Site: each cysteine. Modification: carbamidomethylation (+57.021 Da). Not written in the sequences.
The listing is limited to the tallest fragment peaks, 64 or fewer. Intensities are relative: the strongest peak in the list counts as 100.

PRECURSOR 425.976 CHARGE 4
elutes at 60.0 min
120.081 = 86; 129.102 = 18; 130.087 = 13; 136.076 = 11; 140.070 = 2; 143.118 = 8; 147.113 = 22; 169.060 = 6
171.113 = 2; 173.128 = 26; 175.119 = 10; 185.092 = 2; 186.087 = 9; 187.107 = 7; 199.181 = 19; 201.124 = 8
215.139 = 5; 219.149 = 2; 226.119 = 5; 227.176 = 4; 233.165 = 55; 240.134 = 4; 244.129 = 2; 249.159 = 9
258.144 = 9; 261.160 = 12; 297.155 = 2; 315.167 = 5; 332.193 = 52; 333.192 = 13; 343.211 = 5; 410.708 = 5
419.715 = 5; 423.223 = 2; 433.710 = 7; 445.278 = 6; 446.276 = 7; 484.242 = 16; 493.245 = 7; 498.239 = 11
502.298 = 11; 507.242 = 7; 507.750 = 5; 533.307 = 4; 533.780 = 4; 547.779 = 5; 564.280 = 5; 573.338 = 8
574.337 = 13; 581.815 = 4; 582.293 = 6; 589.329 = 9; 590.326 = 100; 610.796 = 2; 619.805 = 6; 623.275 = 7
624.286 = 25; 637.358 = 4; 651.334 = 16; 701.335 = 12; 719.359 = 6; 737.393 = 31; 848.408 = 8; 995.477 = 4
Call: ETITHHFFVSGIGQK (0.99)
Chemical formula: C78H117N21O22 | Share of listed intensity explained: 39% | Protein's organism: Escherichia coli | Residues the ladder does not order: E1-H5, G13-Q14
Annotated peaks:
120.081 = 86 immonium F; 129.102 = 18 y1-H2O; 130.087 = 13 y1-NH3; 136.076 = 11 ?; 140.070 = 2 ?; 143.118 = 8 ?; 147.113 = 22 y1; 169.060 = 6 ?
171.113 = 2 ?; 173.128 = 26 ?; 175.119 = 10 ?; 185.092 = 2 ?; 186.087 = 9 ?; 187.107 = 7 ?; 199.181 = 19 ?; 201.124 = 8 ?
215.139 = 5 ?; 219.149 = 2 ?; 226.119 = 5 internal VSG-H2O; 227.176 = 4 ?; 233.165 = 55 ?; 240.134 = 4 ?; 244.129 = 2 internal VSG; 249.159 = 9 ?
258.144 = 9 y2-NH3; 261.160 = 12 ?; 297.155 = 2 ?; 315.167 = 5 y3-NH3; 332.193 = 52 y3; 333.192 = 13 ?; 343.211 = 5 ?; 410.708 = 5 ?
419.715 = 5 ?; 423.223 = 2 ?; 433.710 = 7 b7^2; 445.278 = 6 y4; 446.276 = 7 ?; 484.242 = 16 ?; 493.245 = 7 ?; 498.239 = 11 b8-H2O^2
502.298 = 11 y5; 507.242 = 7 b8^2; 507.750 = 5 ?; 533.307 = 4 ?; 533.780 = 4 ?; 547.779 = 5 b9-H2O^2; 564.280 = 5 b5-H2O; 573.338 = 8 ?
574.337 = 13 ?; 581.815 = 4 ?; 582.293 = 6 b5; 589.329 = 9 y6; 590.326 = 100 ?; 610.796 = 2 ?; 619.805 = 6 b11-H2O^2; 623.275 = 7 ?
624.286 = 25 ?; 637.358 = 4 ?; 651.334 = 16 ?; 701.335 = 12 b6-H2O; 719.359 = 6 b6; 737.393 = 31 ?; 848.408 = 8 b7-H2O; 995.477 = 4 b8-H2O

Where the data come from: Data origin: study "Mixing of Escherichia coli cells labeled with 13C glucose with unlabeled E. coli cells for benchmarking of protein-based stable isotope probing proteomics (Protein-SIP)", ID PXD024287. organism=Escherichia coli. Experimental condition: strain: K-12; material: cell pellet; medium: M9 minimal medium with glucose. Digestion: trypsin. Acquisition details: instrument Q Exactive Plus, fragmentation HCD.